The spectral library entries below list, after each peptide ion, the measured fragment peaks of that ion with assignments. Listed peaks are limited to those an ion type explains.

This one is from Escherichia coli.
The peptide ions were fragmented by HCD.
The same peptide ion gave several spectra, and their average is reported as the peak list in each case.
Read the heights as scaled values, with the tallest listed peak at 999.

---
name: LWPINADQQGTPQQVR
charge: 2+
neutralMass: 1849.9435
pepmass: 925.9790
ms2:
  - [159.092, 80, "immonium W"]
  - [175.119, 267, "y1"]
  - [183.149, 580, "internal PI-CO"]
  - [211.144, 281, "internal PI"]
  - [272.175, 335, "a2"]
  - [274.187, 122, "y2"]
  - [300.170, 490, "b2"]
  - [301.114, 29, "internal NAD"]
  - [325.186, 389, "internal PIN"]
  - [396.224, 184, "internal PINA"]
  - [402.245, 122, "y3"]
  - [610.330, 50, "y5-NH3"]
  - [627.356, 999, "y5"]
  - [639.309, 81, "internal PINADQ"]
  - [728.404, 129, "y6"]
  - [767.886, 68, "y14-NH3²⁺"]
  - [776.396, 218, "y14²⁺"]
  - [785.425, 562, "y7"]
  - [869.437, 30, "y15²⁺"]
  - [896.459, 44, "y8-NH3"]
  - [913.484, 292, "y8"]
  - [1024.517, 87, "y9-NH3"]
  - [1041.542, 335, "y9"]
  - [1156.569, 338, "y10"]
  - [1227.606, 254, "y11"]
  - [1324.625, 59, "y12-NH3"]
  - [1341.649, 517, "y12"]
  - [1454.733, 96, "y13"]
  - [1551.786, 488, "y14"]
P(correct): 99%

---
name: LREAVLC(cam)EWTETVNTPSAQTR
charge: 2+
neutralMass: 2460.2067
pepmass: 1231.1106
ms2:
  - [101.071, 223, "immonium Q"]
  - [112.087, 243, "immonium R-NH3"]
  - [158.092, 315, "y1-NH3"]
  - [159.091, 210, "immonium W"]
  - [175.118, 999, "y1"]
  - [201.087, 214, "internal EA"]
  - [253.165, 875, "b2-NH3"]
  - [270.192, 223, "b2"]
  - [382.207, 492, "b3-NH3"]
  - [384.187, 244, "internal PSAQ"]
  - [453.245, 525, "b4-NH3"]
  - [541.344, 194, "a5"]
  - [552.313, 260, "b5-NH3"]
  - [569.340, 205, "b5"]
  - [642.319, 336, "y6-NH3"]
  - [659.346, 673, "y6"]
  - [760.393, 230, "y7"]
  - [874.435, 274, "y8"]
  - [943.500, 302, "a8"]
  - [971.497, 378, "b8"]
  - [973.503, 230, "y9"]
  - [1074.549, 352, "y10"]
  - [1222.101, 215, "prec-H2O²⁺"]
  - [1222.599, 419, "prec-NH3²⁺"]
  - [1304.642, 231, "y12"]
  - [1490.720, 284, "y13"]
P(correct): 99%